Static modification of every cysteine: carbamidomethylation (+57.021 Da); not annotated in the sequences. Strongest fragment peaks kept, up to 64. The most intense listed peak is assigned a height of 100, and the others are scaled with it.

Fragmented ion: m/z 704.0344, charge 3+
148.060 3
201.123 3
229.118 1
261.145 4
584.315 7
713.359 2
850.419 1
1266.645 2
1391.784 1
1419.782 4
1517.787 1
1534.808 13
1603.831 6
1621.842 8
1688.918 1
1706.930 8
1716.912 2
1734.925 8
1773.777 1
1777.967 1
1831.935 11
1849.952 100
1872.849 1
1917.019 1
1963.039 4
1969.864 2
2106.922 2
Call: RAIAGDEHKRSVVDSLDIE [confident, 99%]
Modifications: none; Formula: C88H148N28O32; Error: -0.0 ppm; Backbone bonds with an ion: 9 of 18; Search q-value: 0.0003; Protein match: Serine/threonine-protein phosphatase 5 (PPP5C, P53041); Observed mass: 2109.081 Da; Stretches of unproven order: R1-D6, K9-V13
Assignments:
148.060 3 y1
201.123 3 int(SL)
229.118 1 int(LD)
261.145 4 y2
584.315 7 b6
713.359 2 b7
850.419 1 b8
1266.645 2 ?
1391.784 1 a13
1419.782 4 b13
1517.787 1 b14-NH3
1534.808 13 b14
1603.831 6 b15-H2O
1621.842 8 b15
1688.918 1 ?
1706.930 8 a16
1716.912 2 b16-H2O
1734.925 8 b16
1773.777 1 ?
1777.967 1 ?
1831.935 11 b17-H2O
1849.952 100 b17
1872.849 1 ?
1917.019 1 ?
1963.039 4 b18
1969.864 2 ?
2106.922 2 ?

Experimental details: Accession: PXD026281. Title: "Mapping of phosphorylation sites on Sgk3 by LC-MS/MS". The sample was sourced from Homo sapiens. Recorded for this sample: strain: HEK 293T cells (expression host); material: purified recombinant Sgk3 protein; extract: GluC digest. The proteins underwent Glu-C digestion. Instrument used: Q Exactive. Peaks come from MaxQuant's processed lists, in which most multiply charged fragments are given as 1+.